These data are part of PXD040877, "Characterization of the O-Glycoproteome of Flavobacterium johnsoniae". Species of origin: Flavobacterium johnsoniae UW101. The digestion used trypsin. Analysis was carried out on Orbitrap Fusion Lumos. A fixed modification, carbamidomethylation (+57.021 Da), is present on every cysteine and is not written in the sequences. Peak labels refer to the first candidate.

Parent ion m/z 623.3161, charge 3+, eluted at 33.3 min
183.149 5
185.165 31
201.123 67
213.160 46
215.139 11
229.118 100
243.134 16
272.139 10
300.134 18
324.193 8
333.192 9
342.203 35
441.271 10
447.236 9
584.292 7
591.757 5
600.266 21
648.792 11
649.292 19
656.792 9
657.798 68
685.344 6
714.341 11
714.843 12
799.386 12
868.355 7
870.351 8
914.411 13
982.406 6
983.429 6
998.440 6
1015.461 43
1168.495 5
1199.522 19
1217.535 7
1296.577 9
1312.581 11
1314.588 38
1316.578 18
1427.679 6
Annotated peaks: 333.192 = y2 +WK | 447.236 = y3 +N | 584.292 = y4 +H | 685.344 = y5 +T | 799.386 = y6 +N | 914.411 = y7 +D | 1015.461 = y8 +T | 1217.535 = y9 +W[Oxidation] | 1314.588 = y10 +P | 657.798 = y10^2+ | 1427.679 = y11 +L | 714.341 = y11^2+ | 229.118 = b2 +VE | 342.203 = b3 +L | 441.271 = b4 +V | 998.440 = y8-NH3 | 1199.522 = y9-H2O | 600.266 = y9-H2O^2+ | 1296.577 = y10-H2O | 648.792 = y10-H2O^2+ | 324.193 = b3-H2O | 201.123 = a2 | 185.165 = internal LV-CO | 213.160 = internal LV | 215.139 = internal EL-CO | 243.134 = internal EL | 272.139 = internal PW[Oxidation]-CO | 300.134 = internal PW[Oxidation] | 714.843 = y11^2+ 13C
ID: VELVLPW[Oxidation]TDNTHNWK
How sure: 45%
Other contenders: VEIVLPW[Oxidation]TDNTHNWK 45%
Precursor neutral mass: 1866.926 Da